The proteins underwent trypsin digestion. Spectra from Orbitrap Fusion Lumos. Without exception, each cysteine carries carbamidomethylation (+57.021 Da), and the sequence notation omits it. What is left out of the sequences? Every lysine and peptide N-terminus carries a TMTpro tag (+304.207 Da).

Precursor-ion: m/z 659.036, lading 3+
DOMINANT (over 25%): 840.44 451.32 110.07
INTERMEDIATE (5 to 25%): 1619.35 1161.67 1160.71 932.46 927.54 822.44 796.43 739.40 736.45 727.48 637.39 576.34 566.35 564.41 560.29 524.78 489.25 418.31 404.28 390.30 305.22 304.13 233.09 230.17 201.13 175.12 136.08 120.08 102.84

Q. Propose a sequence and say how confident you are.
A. VGDYTHAAEYLK (confidence 0.99)

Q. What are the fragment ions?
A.
110.07  imm H
136.08  imm Y
305.22  cleaved tag
404.28  b1
451.32  y1
489.25  b6++
524.78  b7++
560.29  b8++
564.41  y2
576.34  b3
727.48  y3
739.40  b4
822.44  b5-H2O
840.44  b5
927.54  y5

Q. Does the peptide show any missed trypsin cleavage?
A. Missed cleavages: none.